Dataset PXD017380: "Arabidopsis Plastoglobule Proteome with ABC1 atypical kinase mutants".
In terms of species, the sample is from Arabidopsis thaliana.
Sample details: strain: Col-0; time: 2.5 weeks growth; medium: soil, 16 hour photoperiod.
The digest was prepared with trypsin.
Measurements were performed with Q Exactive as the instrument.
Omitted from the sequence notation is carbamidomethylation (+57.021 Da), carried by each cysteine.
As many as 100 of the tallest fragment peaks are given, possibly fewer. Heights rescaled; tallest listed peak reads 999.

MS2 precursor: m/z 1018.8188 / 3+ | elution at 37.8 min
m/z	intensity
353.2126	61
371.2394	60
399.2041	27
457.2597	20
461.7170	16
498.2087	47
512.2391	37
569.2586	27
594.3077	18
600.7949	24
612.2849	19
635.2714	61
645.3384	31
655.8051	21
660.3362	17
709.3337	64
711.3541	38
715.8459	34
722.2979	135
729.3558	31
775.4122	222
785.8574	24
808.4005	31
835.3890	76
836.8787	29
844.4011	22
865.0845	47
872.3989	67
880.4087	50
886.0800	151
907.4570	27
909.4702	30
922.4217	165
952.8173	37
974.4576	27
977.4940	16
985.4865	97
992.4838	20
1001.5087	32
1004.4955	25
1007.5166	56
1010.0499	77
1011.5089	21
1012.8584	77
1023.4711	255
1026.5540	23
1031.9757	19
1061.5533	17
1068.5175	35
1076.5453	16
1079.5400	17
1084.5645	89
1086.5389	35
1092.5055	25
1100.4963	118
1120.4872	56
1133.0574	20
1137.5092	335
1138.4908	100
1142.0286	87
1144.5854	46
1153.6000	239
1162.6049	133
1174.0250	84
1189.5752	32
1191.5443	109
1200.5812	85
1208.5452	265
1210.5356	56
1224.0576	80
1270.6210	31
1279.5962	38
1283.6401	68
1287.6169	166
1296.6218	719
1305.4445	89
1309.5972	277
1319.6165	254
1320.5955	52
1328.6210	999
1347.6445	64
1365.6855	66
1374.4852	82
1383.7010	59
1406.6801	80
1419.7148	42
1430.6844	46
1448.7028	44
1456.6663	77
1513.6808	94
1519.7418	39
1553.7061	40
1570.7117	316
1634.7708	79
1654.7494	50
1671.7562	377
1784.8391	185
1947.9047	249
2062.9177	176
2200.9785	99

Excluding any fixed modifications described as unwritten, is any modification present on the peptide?
Yes. Modification entry: oxidation on M8.

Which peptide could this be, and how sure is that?
ELGVPIVM(ox)HDYLTGGFTANTSLSHYCR
Probability correct: 90%
Competing matches: nothing close

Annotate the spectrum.
y7++ 461.7170; y3 498.2087; y8++ 512.2391; y9++ 569.2586; int(PIVM(ox)H) 594.3077; y4 635.2714; int(PIVM(ox)HD) 709.3337; y5 722.2979; y14++ 785.8574; y6 835.3890; y7 922.4217; y17++ 974.4576; y8 1023.4711; y18++ 1031.9757; y19++ 1100.4963; y9-NH3 1120.4872; y9 1137.5092; y20++ 1174.0250; y10 1208.5452; b11 1270.6210; y23-CH4SO++ 1296.6218; y11 1309.5972; y23-H2O++ 1319.6165; y23++ 1328.6210; b12-H2O 1365.6855; b12 1383.7010; y25++ 1406.6801; y12 1456.6663; y13 1513.6808; y14 1570.7117; y15-NH3 1654.7494; y15 1671.7562; y16 1784.8391; y17 1947.9047; y18 2062.9177